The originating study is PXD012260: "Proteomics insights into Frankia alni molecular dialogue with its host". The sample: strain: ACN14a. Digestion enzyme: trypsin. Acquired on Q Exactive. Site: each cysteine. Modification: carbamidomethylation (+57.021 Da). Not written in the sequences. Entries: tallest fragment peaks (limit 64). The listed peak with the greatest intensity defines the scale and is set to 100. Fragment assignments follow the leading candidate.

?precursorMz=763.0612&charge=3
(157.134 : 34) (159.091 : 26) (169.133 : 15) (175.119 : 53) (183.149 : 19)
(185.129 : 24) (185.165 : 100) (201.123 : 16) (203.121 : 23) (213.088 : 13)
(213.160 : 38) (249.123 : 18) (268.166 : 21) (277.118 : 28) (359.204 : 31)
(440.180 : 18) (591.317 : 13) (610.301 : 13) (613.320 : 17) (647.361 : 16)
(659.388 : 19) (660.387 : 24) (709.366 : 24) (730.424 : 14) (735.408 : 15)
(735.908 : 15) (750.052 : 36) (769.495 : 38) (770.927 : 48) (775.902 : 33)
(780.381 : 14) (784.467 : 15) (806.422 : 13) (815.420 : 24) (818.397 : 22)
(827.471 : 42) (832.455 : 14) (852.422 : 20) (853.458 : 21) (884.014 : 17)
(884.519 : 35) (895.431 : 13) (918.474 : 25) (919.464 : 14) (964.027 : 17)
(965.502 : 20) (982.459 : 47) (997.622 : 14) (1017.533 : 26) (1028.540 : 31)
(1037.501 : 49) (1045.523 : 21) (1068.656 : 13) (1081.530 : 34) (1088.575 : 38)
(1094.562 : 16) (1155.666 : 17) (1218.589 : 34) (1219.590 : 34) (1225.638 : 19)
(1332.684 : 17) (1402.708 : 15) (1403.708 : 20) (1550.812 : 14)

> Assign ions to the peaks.
mz,ion
175.12,y1
1088.58,y9
157.13,a2
775.90,y13^2
1017.53,y8
918.47,y7
185.13,b2
660.39,y5
1225.64,y10
440.18,int. FEY
613.32,y10^2
1550.81,y13
832.46,y14^2

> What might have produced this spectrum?
ALFEYLPDIHAVEEPQFLR (0.99)

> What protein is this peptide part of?
Cytochrome P450 (FRAAL3377, Q0RKD7), residues 381 to 399.